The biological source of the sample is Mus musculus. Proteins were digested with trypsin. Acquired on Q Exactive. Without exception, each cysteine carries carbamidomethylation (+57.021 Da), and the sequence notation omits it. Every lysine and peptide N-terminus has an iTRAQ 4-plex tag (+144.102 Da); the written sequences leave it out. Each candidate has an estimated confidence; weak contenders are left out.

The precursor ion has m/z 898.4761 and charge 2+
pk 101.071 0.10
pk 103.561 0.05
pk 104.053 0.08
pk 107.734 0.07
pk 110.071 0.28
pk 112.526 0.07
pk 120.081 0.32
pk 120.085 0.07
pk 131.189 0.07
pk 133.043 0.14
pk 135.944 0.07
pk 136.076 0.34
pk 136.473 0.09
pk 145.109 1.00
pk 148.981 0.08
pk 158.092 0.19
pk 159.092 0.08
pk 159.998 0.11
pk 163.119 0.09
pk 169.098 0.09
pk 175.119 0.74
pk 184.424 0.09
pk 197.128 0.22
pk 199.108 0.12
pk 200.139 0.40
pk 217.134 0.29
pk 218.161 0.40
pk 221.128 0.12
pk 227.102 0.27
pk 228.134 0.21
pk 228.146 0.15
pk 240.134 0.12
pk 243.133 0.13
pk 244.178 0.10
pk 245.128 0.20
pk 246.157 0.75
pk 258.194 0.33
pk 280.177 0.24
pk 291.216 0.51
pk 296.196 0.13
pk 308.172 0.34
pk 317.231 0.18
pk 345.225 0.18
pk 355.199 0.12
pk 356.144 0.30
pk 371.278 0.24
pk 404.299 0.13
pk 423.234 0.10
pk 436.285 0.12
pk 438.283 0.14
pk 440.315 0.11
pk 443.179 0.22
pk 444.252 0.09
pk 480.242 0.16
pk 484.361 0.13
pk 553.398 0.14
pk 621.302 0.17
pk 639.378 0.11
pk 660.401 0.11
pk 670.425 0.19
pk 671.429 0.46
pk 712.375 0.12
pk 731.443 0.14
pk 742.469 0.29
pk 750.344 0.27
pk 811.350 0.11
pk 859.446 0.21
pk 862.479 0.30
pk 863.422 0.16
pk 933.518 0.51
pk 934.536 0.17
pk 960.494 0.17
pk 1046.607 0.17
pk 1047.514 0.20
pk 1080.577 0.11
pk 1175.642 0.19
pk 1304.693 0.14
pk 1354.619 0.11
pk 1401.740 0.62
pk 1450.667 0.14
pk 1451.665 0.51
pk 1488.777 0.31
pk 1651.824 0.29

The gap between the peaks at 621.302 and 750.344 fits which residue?
Here the gap is 129.042, a match for glutamate (E) with its residue mass of 129.043.

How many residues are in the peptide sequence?
15 residues long.

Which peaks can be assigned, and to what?
y(1) +R 175.119, y(6) 660.401, y(7) +A 731.443, y(8) +M 862.479, y(9) +A 933.518, y(10) +I 1046.607, y(11) +E 1175.642, y(12) +E 1304.693, y(13) +P 1401.740, y(14) +S 1488.777, b(1) +Y 308.172, b(4) +SPE 621.302, b(5) +E 750.344, b(6) +I 863.422, y(1)-NH3 158.092, y(8)-NH3++ 423.234, a(1) 280.177, PEE internal 356.144, SPEE internal 443.179, imm(M) 104.053, imm(Y) 136.076, cleaved tag 145.109

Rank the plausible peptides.
YSPEEIAMATVTALR
Chance of being right: 99%
Close rivals: none found

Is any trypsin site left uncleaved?
The peptide contains none.

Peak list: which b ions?
b1, b4, b5 and b6.

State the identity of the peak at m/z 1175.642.
The signal at m/z 1175.642 is annotated y(11): the last 11 residues (EIAMATVTALR), charge 1+.

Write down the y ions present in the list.
y1, y6, y7, y8, y9, y10, y11, y12, y13 and y14.